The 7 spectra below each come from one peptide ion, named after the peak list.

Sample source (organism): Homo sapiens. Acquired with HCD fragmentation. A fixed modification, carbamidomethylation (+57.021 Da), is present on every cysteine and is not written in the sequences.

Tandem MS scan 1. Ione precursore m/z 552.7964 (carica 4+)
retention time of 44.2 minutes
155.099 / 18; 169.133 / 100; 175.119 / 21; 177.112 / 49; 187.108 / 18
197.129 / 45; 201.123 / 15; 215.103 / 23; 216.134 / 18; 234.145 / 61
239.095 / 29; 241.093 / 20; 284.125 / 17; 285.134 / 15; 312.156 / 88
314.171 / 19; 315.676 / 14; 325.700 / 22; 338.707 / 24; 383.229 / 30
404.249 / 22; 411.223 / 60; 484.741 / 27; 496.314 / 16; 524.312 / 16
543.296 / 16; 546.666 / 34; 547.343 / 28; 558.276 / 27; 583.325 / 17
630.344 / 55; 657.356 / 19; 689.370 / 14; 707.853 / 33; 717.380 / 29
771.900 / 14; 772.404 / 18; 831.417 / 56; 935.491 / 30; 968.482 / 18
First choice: AAPVDVLKALDFHNSPEGISK (very strong)
PTMs: none; Molecular formula: C99H158N26O31; Source protein: Collagen alpha-1(XI) chain (COL11A1, P12107); Species: Homo sapiens; Measured neutral mass: 2207.156 Da; Order not fixed by the main ion series: A1-V4, D5-L7, A9-D11, P16-E17, G18-I19, S20-K21
Interpreted peaks:
155.099 / 18 [unassigned]; 169.133 / 100 [unassigned]; 175.119 / 21 [unassigned]; 177.112 / 49 [unassigned]; 187.108 / 18 [unassigned]
197.129 / 45 [unassigned]; 201.123 / 15 [unassigned]; 215.103 / 23 [unassigned]; 216.134 / 18 [y2-18]; 234.145 / 61 [y2]
239.095 / 29 [unassigned]; 241.093 / 20 [unassigned]; 284.125 / 17 [int PEG]; 285.134 / 15 [unassigned]; 312.156 / 88 [int PVD]
314.171 / 19 [int VDV]; 315.676 / 14 [y6(2+)]; 325.700 / 22 [unassigned]; 338.707 / 24 [unassigned]; 383.229 / 30 [unassigned]
404.249 / 22 [y4]; 411.223 / 60 [int PVDV]; 484.741 / 27 [y9(2+)]; 496.314 / 16 [unassigned]; 524.312 / 16 [unassigned]
543.296 / 16 [unassigned]; 546.666 / 34 [unassigned]; 547.343 / 28 [unassigned]; 558.276 / 27 [y10(2+)]; 583.325 / 17 [unassigned]
630.344 / 55 [y6]; 657.356 / 19 [unassigned]; 689.370 / 14 [b13(2+)]; 707.853 / 33 [y13(2+)]; 717.380 / 29 [y7]
771.900 / 14 [y14(2+)]; 772.404 / 18 [y14(2+) M+1]; 831.417 / 56 [y8]; 935.491 / 30 [y17(2+)]; 968.482 / 18 [y9]

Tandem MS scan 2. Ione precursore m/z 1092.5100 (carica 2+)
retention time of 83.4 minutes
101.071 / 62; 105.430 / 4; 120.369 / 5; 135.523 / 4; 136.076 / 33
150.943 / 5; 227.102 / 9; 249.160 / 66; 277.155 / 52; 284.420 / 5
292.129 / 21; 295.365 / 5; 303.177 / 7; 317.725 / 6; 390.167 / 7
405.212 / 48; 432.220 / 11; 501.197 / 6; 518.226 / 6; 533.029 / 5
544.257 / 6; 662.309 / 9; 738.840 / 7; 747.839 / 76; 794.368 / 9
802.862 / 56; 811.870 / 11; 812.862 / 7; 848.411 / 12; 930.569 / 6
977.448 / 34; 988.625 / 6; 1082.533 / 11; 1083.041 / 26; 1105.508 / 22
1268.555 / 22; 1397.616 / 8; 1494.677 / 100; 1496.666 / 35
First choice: [+42.0106]-DKLYQPEYQEVSTEEQR (very strong)
PTMs: acetylation on the N-terminus; Molecular formula: C94H142N24O36; Source protein: Hypoxia up-regulated protein 1 (HYOU1, Q9Y4L1); Species: Homo sapiens; Measured neutral mass: 2183.005 Da; Order not fixed by the main ion series: D1-Y4, E7-Y8, V11-S12, T13-E14, Q16-R17
Interpreted peaks:
101.071 / 62 [Imm-Q]; 105.430 / 4 [unassigned]; 120.369 / 5 [unassigned]; 135.523 / 4 [unassigned]; 136.076 / 33 [Imm-Y]
150.943 / 5 [unassigned]; 227.102 / 9 [int PE]; 249.160 / 66 [int LY-28]; 277.155 / 52 [int LY]; 284.420 / 5 [unassigned]
292.129 / 21 [int YQ]; 295.365 / 5 [unassigned]; 303.177 / 7 [y2]; 317.725 / 6 [unassigned]; 390.167 / 7 [int PEY]
405.212 / 48 [int LYQ]; 432.220 / 11 [y3]; 501.197 / 6 [unassigned]; 518.226 / 6 [int YQPE]; 533.029 / 5 [unassigned]
544.257 / 6 [y9-18(2+)]; 662.309 / 9 [y5]; 738.840 / 7 [y12-18(2+)]; 747.839 / 76 [y12(2+)]; 794.368 / 9 [unassigned]
802.862 / 56 [y13-18(2+)]; 811.870 / 11 [y13(2+)]; 812.862 / 7 [unassigned]; 848.411 / 12 [y7]; 930.569 / 6 [unassigned]
977.448 / 34 [y8]; 988.625 / 6 [unassigned]; 1082.533 / 11 [unassigned]; 1083.041 / 26 [unassigned]; 1105.508 / 22 [y9]
1268.555 / 22 [unassigned]; 1397.616 / 8 [y11]; 1494.677 / 100 [y12]; 1496.666 / 35 [unassigned]

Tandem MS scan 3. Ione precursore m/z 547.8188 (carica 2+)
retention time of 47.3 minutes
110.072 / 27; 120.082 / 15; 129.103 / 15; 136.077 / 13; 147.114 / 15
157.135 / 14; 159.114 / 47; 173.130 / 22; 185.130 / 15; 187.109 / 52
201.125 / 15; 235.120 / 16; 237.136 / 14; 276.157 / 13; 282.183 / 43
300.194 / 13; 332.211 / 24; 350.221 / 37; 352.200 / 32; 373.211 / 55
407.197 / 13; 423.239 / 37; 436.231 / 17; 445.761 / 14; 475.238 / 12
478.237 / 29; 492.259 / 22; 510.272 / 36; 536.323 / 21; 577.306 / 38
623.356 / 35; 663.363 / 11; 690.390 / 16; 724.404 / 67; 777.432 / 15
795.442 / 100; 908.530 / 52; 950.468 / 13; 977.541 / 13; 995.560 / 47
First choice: VSLATIHPSGL (very strong)
PTMs: none; Molecular formula: C49H83N13O15; Source protein: Protein phosphatase 1 regulatory subunit 27 (PPP1R27, Q86WC6); Species: Homo sapiens; Measured neutral mass: 1093.623 Da; Order not fixed by the main ion series: S9-L11
Interpreted peaks:
110.072 / 27 [Imm-H]; 120.082 / 15 [unassigned]; 129.103 / 15 [unassigned]; 136.077 / 13 [unassigned]; 147.114 / 15 [unassigned]
157.135 / 14 [int LA-28]; 159.114 / 47 [a2]; 173.130 / 22 [int SL-28]; 185.130 / 15 [int LA]; 187.109 / 52 [b2]
201.125 / 15 [int SL]; 235.120 / 16 [int HP]; 237.136 / 14 [unassigned]; 276.157 / 13 [y3]; 282.183 / 43 [b3-18]
300.194 / 13 [b3]; 332.211 / 24 [unassigned]; 350.221 / 37 [unassigned]; 352.200 / 32 [int TIH]; 373.211 / 55 [y4]
407.197 / 13 [unassigned]; 423.239 / 37 [int ATIH]; 436.231 / 17 [unassigned]; 445.761 / 14 [y9-18(2+)]; 475.238 / 12 [unassigned]
478.237 / 29 [unassigned]; 492.259 / 22 [y5-18]; 510.272 / 36 [y5]; 536.323 / 21 [unassigned]; 577.306 / 38 [unassigned]
623.356 / 35 [y6]; 663.363 / 11 [unassigned]; 690.390 / 16 [unassigned]; 724.404 / 67 [y7]; 777.432 / 15 [y8-18]
795.442 / 100 [y8]; 908.530 / 52 [y9]; 950.468 / 13 [unassigned]; 977.541 / 13 [y10-18]; 995.560 / 47 [y10]

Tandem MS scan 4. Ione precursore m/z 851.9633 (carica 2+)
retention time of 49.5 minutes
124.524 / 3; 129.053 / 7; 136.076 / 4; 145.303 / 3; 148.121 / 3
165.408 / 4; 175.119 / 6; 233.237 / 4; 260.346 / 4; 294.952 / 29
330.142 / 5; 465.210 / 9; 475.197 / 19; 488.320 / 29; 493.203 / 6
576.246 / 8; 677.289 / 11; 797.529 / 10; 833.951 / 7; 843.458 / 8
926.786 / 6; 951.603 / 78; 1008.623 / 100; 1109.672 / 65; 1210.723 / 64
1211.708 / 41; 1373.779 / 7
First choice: GASGGYTTGPGPLVSLLR (strong)
PTMs: none; Molecular formula: C75H123N21O24; Source protein: 2-amino-3-ketobutyrate coenzyme A ligase, mitochondrial (GCAT, O75600); Species: Homo sapiens; Measured neutral mass: 1701.912 Da; Order not fixed by the main ion series: G1-G5, P10-G11, P12-V14, S15-L17
Interpreted peaks:
124.524 / 3 [unassigned]; 129.053 / 7 [unassigned]; 136.076 / 4 [Imm-Y]; 145.303 / 3 [unassigned]; 148.121 / 3 [unassigned]
165.408 / 4 [unassigned]; 175.119 / 6 [y1]; 233.237 / 4 [unassigned]; 260.346 / 4 [unassigned]; 294.952 / 29 [unassigned]
330.142 / 5 [b5]; 465.210 / 9 [a6]; 475.197 / 19 [b6-18]; 488.320 / 29 [y4]; 493.203 / 6 [b6]
576.246 / 8 [b7-18]; 677.289 / 11 [b8-18]; 797.529 / 10 [y7]; 833.951 / 7 [unassigned]; 843.458 / 8 [unassigned]
926.786 / 6 [unassigned]; 951.603 / 78 [y9]; 1008.623 / 100 [y10]; 1109.672 / 65 [y11]; 1210.723 / 64 [y12]
1211.708 / 41 [unassigned]; 1373.779 / 7 [y13]

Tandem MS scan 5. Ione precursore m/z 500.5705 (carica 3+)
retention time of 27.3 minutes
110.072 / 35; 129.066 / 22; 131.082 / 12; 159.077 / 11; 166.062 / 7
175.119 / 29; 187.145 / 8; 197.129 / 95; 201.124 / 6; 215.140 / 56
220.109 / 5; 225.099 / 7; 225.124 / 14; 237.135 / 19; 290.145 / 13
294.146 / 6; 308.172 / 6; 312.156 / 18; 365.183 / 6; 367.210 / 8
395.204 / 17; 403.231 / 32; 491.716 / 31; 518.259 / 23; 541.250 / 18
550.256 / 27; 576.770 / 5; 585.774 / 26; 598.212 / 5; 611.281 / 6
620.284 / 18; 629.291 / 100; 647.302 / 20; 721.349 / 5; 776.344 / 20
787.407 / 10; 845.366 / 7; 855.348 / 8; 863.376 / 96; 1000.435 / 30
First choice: Q[+0.9840]ISAVHSEEDIDR (very strong)
PTMs: deamidation on Q1; Molecular formula: C61H98N18O26; Source protein: 2-amino-3-ketobutyrate coenzyme A ligase, mitochondrial (GCAT, O75600); Species: Homo sapiens; Measured neutral mass: 1498.690 Da; Order not fixed by the main ion series: Q1-I2
Interpreted peaks:
110.072 / 35 [Imm-H]; 129.066 / 22 [unassigned]; 131.082 / 12 [int SA-28]; 159.077 / 11 [int SA]; 166.062 / 7 [unassigned]
175.119 / 29 [y1]; 187.145 / 8 [unassigned]; 197.129 / 95 [unassigned]; 201.124 / 6 [int IS]; 215.140 / 56 [a2]
220.109 / 5 [unassigned]; 225.099 / 7 [int HS]; 225.124 / 14 [b2-18]; 237.135 / 19 [int VH]; 290.145 / 13 [y2]
294.146 / 6 [unassigned]; 308.172 / 6 [int AVH]; 312.156 / 18 [b3-18]; 365.183 / 6 [unassigned]; 367.210 / 8 [unassigned]
395.204 / 17 [int SAVH]; 403.231 / 32 [y3]; 491.716 / 31 [y8-18(2+)]; 518.259 / 23 [y4]; 541.250 / 18 [y9-18(2+)]
550.256 / 27 [y9(2+)]; 576.770 / 5 [y10-18(2+)]; 585.774 / 26 [y10(2+)]; 598.212 / 5 [unassigned]; 611.281 / 6 [unassigned]
620.284 / 18 [y11-18(2+)]; 629.291 / 100 [y11(2+)]; 647.302 / 20 [y5]; 721.349 / 5 [unassigned]; 776.344 / 20 [y6]
787.407 / 10 [unassigned]; 845.366 / 7 [y7-18]; 855.348 / 8 [unassigned]; 863.376 / 96 [y7]; 1000.435 / 30 [y8]

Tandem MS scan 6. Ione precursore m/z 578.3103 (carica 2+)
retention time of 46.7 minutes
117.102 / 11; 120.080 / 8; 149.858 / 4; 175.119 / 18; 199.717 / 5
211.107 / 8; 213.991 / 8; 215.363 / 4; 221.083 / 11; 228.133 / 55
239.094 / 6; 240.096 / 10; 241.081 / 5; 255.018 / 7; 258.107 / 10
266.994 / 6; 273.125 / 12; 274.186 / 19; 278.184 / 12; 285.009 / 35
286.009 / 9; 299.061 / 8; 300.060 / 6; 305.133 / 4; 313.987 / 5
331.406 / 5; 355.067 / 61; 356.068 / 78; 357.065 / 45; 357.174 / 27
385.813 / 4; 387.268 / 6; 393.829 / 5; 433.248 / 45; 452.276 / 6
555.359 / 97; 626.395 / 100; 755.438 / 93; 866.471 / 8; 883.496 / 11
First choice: [+42.0106]-MVQEAPALVR (very strong)
PTMs: acetylation on the N-terminus; Molecular formula: C50H86N14O15S; Source protein: AP-5 complex subunit beta-1 (AP5B1, Q2VPB7); Species: Homo sapiens; Measured neutral mass: 1154.606 Da; Order not fixed by the main ion series: M1-V2, P6-A7
Interpreted peaks:
117.102 / 11 [unassigned]; 120.080 / 8 [unassigned]; 149.858 / 4 [unassigned]; 175.119 / 18 [y1]; 199.717 / 5 [unassigned]
211.107 / 8 [unassigned]; 213.991 / 8 [unassigned]; 215.363 / 4 [unassigned]; 221.083 / 11 [unassigned]; 228.133 / 55 [int VQ]
239.094 / 6 [unassigned]; 240.096 / 10 [int QE-18]; 241.081 / 5 [unassigned]; 255.018 / 7 [unassigned]; 258.107 / 10 [int QE]
266.994 / 6 [unassigned]; 273.125 / 12 [b2]; 274.186 / 19 [y2]; 278.184 / 12 [y5(2+)]; 285.009 / 35 [unassigned]
286.009 / 9 [unassigned]; 299.061 / 8 [unassigned]; 300.060 / 6 [unassigned]; 305.133 / 4 [unassigned]; 313.987 / 5 [unassigned]
331.406 / 5 [unassigned]; 355.067 / 61 [unassigned]; 356.068 / 78 [unassigned]; 357.065 / 45 [unassigned]; 357.174 / 27 [int VQE]
385.813 / 4 [unassigned]; 387.268 / 6 [y3]; 393.829 / 5 [unassigned]; 433.248 / 45 [y8-18(2+)]; 452.276 / 6 [unassigned]
555.359 / 97 [y5]; 626.395 / 100 [y6]; 755.438 / 93 [y7]; 866.471 / 8 [y8-17]; 883.496 / 11 [y8]

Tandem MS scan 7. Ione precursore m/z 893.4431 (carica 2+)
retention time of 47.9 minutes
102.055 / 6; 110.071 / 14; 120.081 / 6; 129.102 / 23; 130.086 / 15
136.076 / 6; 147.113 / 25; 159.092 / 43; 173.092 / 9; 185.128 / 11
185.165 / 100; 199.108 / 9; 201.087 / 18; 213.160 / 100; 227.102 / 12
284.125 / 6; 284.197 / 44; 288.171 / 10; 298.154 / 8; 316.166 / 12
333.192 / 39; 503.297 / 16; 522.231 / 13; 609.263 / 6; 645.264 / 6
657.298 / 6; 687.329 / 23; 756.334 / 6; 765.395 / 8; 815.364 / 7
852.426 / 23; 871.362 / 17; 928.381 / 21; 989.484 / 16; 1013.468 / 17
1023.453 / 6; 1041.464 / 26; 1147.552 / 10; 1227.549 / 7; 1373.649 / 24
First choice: VIAEPEGTHSFDGIWK (very strong)
PTMs: none; Molecular formula: C82H120N20O25; Source protein: Caveolin-1 (CAV1, Q03135); Species: Homo sapiens; Measured neutral mass: 1784.872 Da; Order not fixed by the main ion series: V1-I2, P5-E6, G7-T8, F11-D12, G13-I14
Interpreted peaks:
102.055 / 6 [Imm-E]; 110.071 / 14 [Imm-H]; 120.081 / 6 [Imm-F]; 129.102 / 23 [y1-18]; 130.086 / 15 [y1-17]
136.076 / 6 [unassigned]; 147.113 / 25 [y1]; 159.092 / 43 [Imm-W]; 173.092 / 9 [int AE-28]; 185.128 / 11 [int IA]
185.165 / 100 [a2]; 199.108 / 9 [int EP-28]; 201.087 / 18 [int AE]; 213.160 / 100 [b2]; 227.102 / 12 [int EP]
284.125 / 6 [int PEG]; 284.197 / 44 [b3]; 288.171 / 10 [unassigned]; 298.154 / 8 [unassigned]; 316.166 / 12 [y2-17]
333.192 / 39 [y2]; 503.297 / 16 [y4]; 522.231 / 13 [int PEGTH]; 609.263 / 6 [int PEGTHS]; 645.264 / 6 [unassigned]
657.298 / 6 [unassigned]; 687.329 / 23 [y12(2+)]; 756.334 / 6 [unassigned]; 765.395 / 8 [y6]; 815.364 / 7 [unassigned]
852.426 / 23 [y7]; 871.362 / 17 [unassigned]; 928.381 / 21 [unassigned]; 989.484 / 16 [y8]; 1013.468 / 17 [unassigned]
1023.453 / 6 [unassigned]; 1041.464 / 26 [unassigned]; 1147.552 / 10 [y10]; 1227.549 / 7 [unassigned]; 1373.649 / 24 [y12]